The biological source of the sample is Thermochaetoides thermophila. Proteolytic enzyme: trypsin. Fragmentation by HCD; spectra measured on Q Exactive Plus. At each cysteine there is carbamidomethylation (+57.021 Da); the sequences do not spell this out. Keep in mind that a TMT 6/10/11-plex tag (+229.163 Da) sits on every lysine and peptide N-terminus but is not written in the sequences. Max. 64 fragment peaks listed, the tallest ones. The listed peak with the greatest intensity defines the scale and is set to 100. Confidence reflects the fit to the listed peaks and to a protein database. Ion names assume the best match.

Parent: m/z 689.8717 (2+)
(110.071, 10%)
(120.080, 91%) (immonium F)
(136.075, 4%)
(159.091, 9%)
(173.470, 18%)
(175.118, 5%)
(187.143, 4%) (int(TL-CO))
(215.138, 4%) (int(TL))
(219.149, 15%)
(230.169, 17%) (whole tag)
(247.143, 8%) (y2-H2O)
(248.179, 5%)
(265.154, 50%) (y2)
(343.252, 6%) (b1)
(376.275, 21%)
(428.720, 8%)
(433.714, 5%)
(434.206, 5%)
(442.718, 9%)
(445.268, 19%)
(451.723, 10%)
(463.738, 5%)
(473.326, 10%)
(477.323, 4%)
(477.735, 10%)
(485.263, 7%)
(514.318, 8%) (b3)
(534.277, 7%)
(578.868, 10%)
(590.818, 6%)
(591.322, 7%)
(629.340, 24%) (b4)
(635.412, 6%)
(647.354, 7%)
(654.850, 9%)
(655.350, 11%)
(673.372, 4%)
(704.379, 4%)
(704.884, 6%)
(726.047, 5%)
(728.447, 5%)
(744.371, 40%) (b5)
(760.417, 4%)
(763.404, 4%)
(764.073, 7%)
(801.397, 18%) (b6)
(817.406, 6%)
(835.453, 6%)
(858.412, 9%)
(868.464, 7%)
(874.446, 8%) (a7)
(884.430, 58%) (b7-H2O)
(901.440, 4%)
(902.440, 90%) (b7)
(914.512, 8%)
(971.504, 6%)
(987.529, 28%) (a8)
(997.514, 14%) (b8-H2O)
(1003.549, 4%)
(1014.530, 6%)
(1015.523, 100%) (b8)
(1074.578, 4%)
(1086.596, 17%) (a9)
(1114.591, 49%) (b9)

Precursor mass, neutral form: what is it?
1377.729 Da, calculated as (m/z − 1.00728) × 2.

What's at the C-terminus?
Valine (V).

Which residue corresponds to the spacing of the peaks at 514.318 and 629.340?
Measured gap 115.022 versus residue mass 115.027: a match to aspartate (D).

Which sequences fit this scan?
IGNDN(deam)GTLVFV
Assignment confidence: secure, 99%
Alternative assignments: none found

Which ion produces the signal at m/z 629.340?
Peak at m/z 629.340, assigned b4: the first 4 residues (IGND), charge 1+.